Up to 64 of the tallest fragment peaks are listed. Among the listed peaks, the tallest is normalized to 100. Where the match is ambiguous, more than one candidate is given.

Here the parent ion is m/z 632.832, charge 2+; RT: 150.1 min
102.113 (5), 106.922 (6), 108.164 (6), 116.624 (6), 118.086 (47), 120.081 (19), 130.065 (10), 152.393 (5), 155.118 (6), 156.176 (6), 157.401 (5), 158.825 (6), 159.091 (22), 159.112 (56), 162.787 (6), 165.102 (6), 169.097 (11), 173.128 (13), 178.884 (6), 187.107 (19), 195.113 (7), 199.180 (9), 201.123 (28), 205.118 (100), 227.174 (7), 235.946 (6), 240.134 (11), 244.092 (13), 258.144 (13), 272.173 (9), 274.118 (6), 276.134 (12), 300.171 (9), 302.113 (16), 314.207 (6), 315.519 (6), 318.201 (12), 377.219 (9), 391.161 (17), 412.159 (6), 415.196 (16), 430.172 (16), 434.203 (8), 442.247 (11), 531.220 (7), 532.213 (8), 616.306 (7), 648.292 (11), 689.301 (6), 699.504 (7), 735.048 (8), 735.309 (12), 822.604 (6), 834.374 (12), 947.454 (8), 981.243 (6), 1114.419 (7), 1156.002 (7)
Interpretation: VSAFQDWILSV 99%
Mods: none
Elemental formula: C60H89N13O17
Monoisotopic mass: 1263.6499 Da
Share of listed intensity explained: 72%
Cleavages seen: 7 of 10
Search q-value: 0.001
Fragment ions: 118.086: y1, 120.081: immonium F, 159.091: immonium W, 159.112: a2, 169.097: b2-H2O, 173.128: LS-CO internal, 187.107: b2, 199.180: IL-CO internal, 201.123: LS internal, 205.118: y2, 227.174: IL internal, 240.134: b3-H2O, 244.092: QD internal, 258.144: b3, 272.173: WI-CO internal, 274.118: DW-CO internal, 276.134: FQ internal, 300.171: WI internal, 302.113: DW internal, 314.207: ILS internal, 318.201: y3, 391.161: FQD internal, 415.196: DWI internal, 430.172: QDW internal, 434.203: SAFQ internal, 648.292: b6, 834.374: b7, 947.454: b8

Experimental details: Species of origin: Sparus aurata. Cleaved with trypsin. MS/MS acquired on Q Exactive.